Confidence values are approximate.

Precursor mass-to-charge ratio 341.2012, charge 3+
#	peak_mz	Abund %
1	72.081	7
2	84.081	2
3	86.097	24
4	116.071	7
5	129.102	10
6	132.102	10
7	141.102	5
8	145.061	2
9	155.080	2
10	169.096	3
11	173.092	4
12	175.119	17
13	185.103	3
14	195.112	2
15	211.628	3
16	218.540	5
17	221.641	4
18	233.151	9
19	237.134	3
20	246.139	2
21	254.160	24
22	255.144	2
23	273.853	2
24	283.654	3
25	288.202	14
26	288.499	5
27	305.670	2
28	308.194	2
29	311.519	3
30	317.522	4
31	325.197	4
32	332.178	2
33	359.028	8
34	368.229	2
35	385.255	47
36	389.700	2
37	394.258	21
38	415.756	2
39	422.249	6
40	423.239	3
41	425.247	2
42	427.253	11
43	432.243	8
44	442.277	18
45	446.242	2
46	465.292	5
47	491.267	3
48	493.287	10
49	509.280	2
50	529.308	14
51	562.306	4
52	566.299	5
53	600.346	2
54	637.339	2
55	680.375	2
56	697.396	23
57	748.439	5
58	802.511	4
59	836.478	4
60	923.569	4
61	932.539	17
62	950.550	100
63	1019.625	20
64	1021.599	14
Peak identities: y1 +R at 175.119, y2 +I at 288.202, y3 +P at 385.255, y4 +G at 442.277, y4^2 at 221.641, y5 +S at 529.308, y6 +A at 600.346, y7 +P at 697.396, y8^2 +R at 427.253, y9 +P at 950.550, y9^3 at 317.522, b2 +AP at 169.096, b3 +R at 325.197, b4 +P at 422.249, b4^2 at 211.628, b5 +A at 493.287, b7 +SG at 637.339, y3-NH3 at 368.229, y4-NH3 at 425.247, y7-NH3 at 680.375, y8-NH3 at 836.478, y9-H2O at 932.539, b6-H2O at 562.306, a2 at 141.102, a4 at 394.258, a5 at 465.292, internal-SG at 145.061, internal-GP at 155.080, internal-PR at 254.160, internal-PRPAS at 509.280, internal-PRPASG at 566.299, immonium L/I at 86.097
Suggested sequence: APRPASGPIR
Conf.: secure, 99%
Monoisotopic mass: 1020.5829 Da
Precursor error: -1.1 ppm
Bond coverage: 9 of 9
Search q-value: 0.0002
Protein match: Large ribosomal subunit protein eL13 (RPL13, P26373)
Protein positions: 47-56
Taxon: Homo sapiens

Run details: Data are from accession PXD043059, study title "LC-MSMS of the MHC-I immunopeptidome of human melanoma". The sample originates from Homo sapiens. Sample details: extract: MHC class I immunoprecipitated peptides. Proteolytic digestion was not part of the sample preparation. The measurements were made on orbitrap.